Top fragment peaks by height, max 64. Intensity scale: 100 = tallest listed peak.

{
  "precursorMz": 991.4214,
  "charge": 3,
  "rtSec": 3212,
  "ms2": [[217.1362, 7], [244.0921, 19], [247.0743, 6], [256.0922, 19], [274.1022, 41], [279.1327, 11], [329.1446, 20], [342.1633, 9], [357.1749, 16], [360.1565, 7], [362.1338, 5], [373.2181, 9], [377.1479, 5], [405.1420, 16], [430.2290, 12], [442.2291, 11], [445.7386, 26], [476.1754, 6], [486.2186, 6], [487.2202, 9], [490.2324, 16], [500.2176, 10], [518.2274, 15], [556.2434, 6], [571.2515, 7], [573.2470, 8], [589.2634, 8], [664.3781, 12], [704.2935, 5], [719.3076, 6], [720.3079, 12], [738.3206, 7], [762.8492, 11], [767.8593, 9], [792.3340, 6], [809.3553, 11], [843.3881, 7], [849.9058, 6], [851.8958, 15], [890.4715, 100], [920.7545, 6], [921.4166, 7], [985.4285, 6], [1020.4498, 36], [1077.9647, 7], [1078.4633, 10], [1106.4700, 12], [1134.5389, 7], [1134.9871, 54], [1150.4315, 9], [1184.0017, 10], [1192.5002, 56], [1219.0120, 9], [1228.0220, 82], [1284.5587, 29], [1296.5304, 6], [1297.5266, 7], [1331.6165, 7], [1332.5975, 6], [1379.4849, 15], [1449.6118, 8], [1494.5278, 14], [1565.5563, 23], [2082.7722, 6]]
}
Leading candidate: GTDMLADGGDGGEFDREDEDPEYKPTR 99%
Modified residues: none | Theoretical neutral mass: 2971.2414 Da | Precursor error: +0.3 ppm | Intensity explained: 69% | Bond coverage: 13 of 26 | Organism: Homo sapiens | Neutral mass: 2971.242 Da | Residues whose order the peaks leave open: G1-D3, G11-D15, R16-D18, E19-D20, P21-E22, Y23-K24, P25-R27
Explained peaks: 373.22: y(3), 664.38: y(5), 890.47: y(7), 445.74: y(7)(2+), 1134.54: y(9), 767.86: y(12)(2+), 1020.45: y(17)(2+), 1077.96: y(18)(2+), 1106.47: y(19)(2+), 1134.99: y(20)(2+), 1192.50: y(21)(2+), 1228.02: y(22)(2+), 1284.56: y(23)(2+), 274.10: b(3), 405.14: b(4), 518.23: b(5), 589.26: b(6), 704.29: b(7), 2082.77: b(20), 1219.01: y(22)-H2O(2+), 1449.61: y(26)-NH3(2+), 256.09: b(3)-H2O, 500.22: b(5)-H2O, 571.25: b(6)-H2O, 377.15: a(4), 490.23: a(5), 985.43: p-H2O(3+), 244.09: ADG internal, 247.07: DM internal, 357.17: LADG internal, 360.16: DML internal, 1078.46: y(18)(2+) iso1

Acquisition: Origin (species): Homo sapiens. Recorded for this sample: strain: K562; treatment: none (nuclear proteome); extract: nuclear extract, FASP digest; method: label-free, SAX fractionation; fraction: SAX pH 3. Proteins were subjected to digestion with trypsin. Note that fragmentation was by HCD.